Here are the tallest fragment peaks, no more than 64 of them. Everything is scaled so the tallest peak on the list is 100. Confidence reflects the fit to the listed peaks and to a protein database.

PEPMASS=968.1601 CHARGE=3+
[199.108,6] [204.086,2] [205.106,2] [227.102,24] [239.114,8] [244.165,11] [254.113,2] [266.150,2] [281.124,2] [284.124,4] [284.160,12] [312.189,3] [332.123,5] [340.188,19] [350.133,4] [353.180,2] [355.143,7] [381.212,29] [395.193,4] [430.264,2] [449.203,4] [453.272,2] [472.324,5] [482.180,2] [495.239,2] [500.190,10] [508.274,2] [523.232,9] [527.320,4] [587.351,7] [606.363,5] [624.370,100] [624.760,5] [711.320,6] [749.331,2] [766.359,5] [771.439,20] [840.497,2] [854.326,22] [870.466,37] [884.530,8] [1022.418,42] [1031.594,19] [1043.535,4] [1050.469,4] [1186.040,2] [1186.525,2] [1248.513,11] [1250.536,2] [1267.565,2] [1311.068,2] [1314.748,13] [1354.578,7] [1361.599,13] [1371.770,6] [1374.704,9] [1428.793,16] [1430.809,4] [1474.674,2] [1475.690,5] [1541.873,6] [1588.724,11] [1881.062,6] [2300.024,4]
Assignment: THTC[Carbamidomethyl]PPC[Carbamidomethyl]PAPELLGGPSVFLFPPK[Carboxymethyl]PK
Posterior probability: 70%
Neutral mass: 2901.458 Da
Fragment assignments:
199.11 int. PE-CO
227.10 int. PE
239.11 b2
244.17 y2
266.15 int. PAP
284.16 int. PK[Carboxymethyl]
340.19 int. PEL
355.14 int. C[Carbamidomethyl]PP
381.21 int. PPK[Carboxymethyl]
395.19 int. PAPE
430.26 y3
453.27 int. PELL
482.18 b4-H2O
500.19 b4
508.27 int. PAPEL
523.23 int. PPC[Carbamidomethyl]PA
527.32 y4
624.37 y5
624.76 b11 2+
766.36 b14 2+
771.44 y6
854.33 b7
884.53 y7
1022.42 b9
1031.59 y8
1248.51 b11
1314.75 y11
1361.60 b12
1371.77 y12
1428.79 y13
1474.67 b13
1541.87 y14
1588.72 b15
1881.06 y17

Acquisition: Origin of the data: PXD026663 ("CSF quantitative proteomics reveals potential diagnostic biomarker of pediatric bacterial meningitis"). The material is from Homo sapiens. Sample conditions: material: cerebrospinal fluid. Digested with trypsin. For these measurements the instrument was Q Exactive. These are deconvoluted peaks, so an ion of higher charge, the precursor included, can appear at its 1+ m/z.